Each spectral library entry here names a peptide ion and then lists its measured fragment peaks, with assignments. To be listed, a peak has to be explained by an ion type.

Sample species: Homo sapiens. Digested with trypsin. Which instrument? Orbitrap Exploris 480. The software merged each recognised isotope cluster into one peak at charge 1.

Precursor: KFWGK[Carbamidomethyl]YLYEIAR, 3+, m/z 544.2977
159.0924   12 "W immonium" / 175.1194   13 "y1" / 215.1393   5 "int(EI-CO)" / 243.1342   17 "int(EI)" / 246.1567   8 "y2" / 249.1608   8 "int(YL-CO)" / 259.1430   4 "b2-NH3" / 276.1716   5 "b2"
277.1537   4 "int(YL)" / 306.1616   7 "int(FW-CO)" / 326.1771   5 "y5^2" / 334.1578   4 "int(FW)" / 359.2410   21 "y3" / 425.7204   4 "b6-NH3^2" / 488.2849   50 "y4" / 651.3486   100 "y5"
687.3625   8 "b5-NH3" / 704.3946   8 "b5" / 764.4338   38 "y6" / 839.4604   18 "a6" / 867.4528   20 "b6" / 927.4976   47 "y7" / 952.5451   27 "a7" / 980.5394   18 "b7"
1112.6084   11 "y8" / 1169.6381   45 "y9" / 1338.6974   11 "y10-NH3" / 1355.7168   66 "y10" / 1502.7856   61 "y11"
Reliability: 0.90

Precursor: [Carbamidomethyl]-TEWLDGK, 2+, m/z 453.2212
102.0554   12 "E immonium" / 129.1030   80 "y1-H2O" / 130.0870   21 "y1-NH3" / 131.0821   37 "a1" / 147.1137   44 "y1" / 159.0924   18 "W immonium" / 204.1352   39 "y2" / 260.1252   33 "a2"
270.1091   6 "b2-H2O" / 288.1202   22 "b2" / 319.1633   33 "y3" / 432.2472   24 "y4" / 618.3278   100 "y5" / 729.3577   10 "y6-H2O" / 747.3687   29 "y6"
Reliability: 0.85